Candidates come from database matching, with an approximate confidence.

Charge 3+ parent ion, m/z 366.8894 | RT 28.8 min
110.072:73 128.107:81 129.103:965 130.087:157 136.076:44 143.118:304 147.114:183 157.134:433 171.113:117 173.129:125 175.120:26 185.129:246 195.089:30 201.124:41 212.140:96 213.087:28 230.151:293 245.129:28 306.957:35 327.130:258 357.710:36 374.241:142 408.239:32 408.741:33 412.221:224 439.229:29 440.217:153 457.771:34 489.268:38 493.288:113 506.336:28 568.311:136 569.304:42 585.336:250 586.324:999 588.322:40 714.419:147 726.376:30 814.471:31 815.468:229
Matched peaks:
ion	m/z
y1 +K	147.11
y3 +NI	374.24
y4 +N[Deamidated]	489.27
y5 +P	586.32
y6 +K	714.42
y6++	357.71
y7 +T	815.47
y7++	408.24
y8++ +V	457.77
y9++ +A	493.29
b2 +LA	185.13
y1-H2O	129.10
y1-NH3	130.09
y5-NH3	569.30
a2	157.13
internal AV-CO	143.12
internal AV	171.11
internal VT-CO	173.13
internal VT	201.12
internal TK-H2O	212.14
internal PN[Deamidated]	213.09
internal TK	230.15
internal PN[Deamidated]N	327.13
internal PN[Deamidated]NI	440.22
y7++ M+1	408.74
Peptide matches:
#1 LAVTKPN[Deamidated]NIK (probable)
#2 LAVTKPNN[Deamidated]IK (unlikely)
Molecular formula: C49H87N13O15 | Matched intensity: 83% | Bond coverage: 8 of 9 | Protein match: DNA polymerase alpha catalytic subunit (POLA1, P09884) | Observed mass: 1097.646 Da

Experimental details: The sample analysed here came from Homo sapiens. Peptides were generated by digestion with trypsin. Fragmentation technique: HCD.